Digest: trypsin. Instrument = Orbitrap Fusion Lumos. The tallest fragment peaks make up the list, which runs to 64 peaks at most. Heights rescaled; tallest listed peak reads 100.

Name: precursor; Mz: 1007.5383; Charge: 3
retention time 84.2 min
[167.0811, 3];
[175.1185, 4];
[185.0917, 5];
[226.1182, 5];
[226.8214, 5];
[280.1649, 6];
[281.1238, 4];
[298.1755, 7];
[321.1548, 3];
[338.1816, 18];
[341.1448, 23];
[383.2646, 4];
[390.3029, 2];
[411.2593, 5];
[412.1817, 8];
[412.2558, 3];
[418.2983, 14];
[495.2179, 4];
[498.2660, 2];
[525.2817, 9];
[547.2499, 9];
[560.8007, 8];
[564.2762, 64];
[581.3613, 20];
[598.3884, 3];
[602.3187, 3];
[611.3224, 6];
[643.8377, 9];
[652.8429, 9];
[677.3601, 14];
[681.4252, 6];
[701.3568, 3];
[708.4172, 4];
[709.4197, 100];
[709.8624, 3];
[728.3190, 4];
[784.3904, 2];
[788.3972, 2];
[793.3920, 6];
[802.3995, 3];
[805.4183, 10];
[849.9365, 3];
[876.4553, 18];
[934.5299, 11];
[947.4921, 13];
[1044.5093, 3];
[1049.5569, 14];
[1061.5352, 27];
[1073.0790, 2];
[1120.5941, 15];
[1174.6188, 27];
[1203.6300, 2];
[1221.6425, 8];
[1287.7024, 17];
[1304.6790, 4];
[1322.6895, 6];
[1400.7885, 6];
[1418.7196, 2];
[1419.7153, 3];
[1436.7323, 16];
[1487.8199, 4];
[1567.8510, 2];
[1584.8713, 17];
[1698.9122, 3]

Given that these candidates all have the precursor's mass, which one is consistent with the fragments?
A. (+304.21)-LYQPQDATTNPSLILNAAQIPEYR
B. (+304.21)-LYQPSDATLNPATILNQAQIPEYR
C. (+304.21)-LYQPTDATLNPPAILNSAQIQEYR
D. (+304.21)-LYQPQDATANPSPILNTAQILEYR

A - (+304.21)-LYQPQDATTNPSLILNAAQIPEYR. Matching b and y ions: 23 for A, 9 for B, 7 for C and 9 for D.

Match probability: 99%
Peak assignments: 175.1185: y1 | 338.1816: y2 | 564.2762: y4 | 677.3601: y5 | 805.4183: y6 | 876.4553: y7 | 947.4921: y8 | 1061.5352: y9 | 1174.6188: y10 | 1287.7024: y11 | 1400.7885: y12 | 1487.8199: y13 | 1584.8713: y14 | 1698.9122: y15 | 418.2983: b1 | 581.3613: b2 | 709.4197: b3 | 934.5299: b5 | 1049.5569: b6 | 1120.5941: b7 | 1221.6425: b8 | 1322.6895: b9 | 1436.7323: b10 | 321.1548: y2-NH3 | 547.2499: y4-NH3 | 788.3972: y6-NH3 | 1044.5093: y9-NH3 | 1567.8510: y14-NH3 | 1203.6300: b8-H2O | 1304.6790: b9-H2O | 1418.7196: b10-H2O | 1419.7153: b10-NH3 | 390.3029: a1 | 681.4252: a3 | 167.0811: PS-H2O internal | 185.0917: PS internal | 226.1182: QP internal | 280.1649: PSL-H2O internal | 298.1755: PSL internal | 341.1448: PQD internal | 411.2593: PSLI internal | 412.1817: PQDA internal | 412.2558: ILNA internal